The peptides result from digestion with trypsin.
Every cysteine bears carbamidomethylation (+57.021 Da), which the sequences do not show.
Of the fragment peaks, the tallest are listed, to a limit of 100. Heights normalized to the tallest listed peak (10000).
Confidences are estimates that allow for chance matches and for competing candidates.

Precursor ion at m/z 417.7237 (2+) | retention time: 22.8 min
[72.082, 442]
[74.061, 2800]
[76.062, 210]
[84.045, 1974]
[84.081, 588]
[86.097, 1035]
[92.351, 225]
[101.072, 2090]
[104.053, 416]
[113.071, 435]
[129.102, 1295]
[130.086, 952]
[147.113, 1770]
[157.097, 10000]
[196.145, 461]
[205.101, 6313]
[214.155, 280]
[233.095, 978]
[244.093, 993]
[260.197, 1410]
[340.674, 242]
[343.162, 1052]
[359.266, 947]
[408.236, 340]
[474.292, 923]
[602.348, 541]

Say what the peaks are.
immonium V (72.082); a1 (74.061); immonium Q-NH3 (84.045); immonium K-NH3 (84.081); immonium L/I (86.097); immonium Q (101.072); immonium M (104.053); y1-H2O (129.102); y1-NH3 (130.086); y1 (147.113); a2 (205.101); b2 (233.095); int. QD (244.093); y2 (260.197); int. QDV (343.162); y3 (359.266); y4 (474.292); y5 (602.348)

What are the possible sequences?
{"TMQDVLK": 0.99}

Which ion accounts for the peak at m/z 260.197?
The ion observed at m/z 260.197 is y2. It represents the last 2 residues (LK), charge 1+.

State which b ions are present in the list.
b2.

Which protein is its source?
S-ribosylhomocysteine lyase (luxS, O24931, Helicobacter pylori), residues 107 to 113.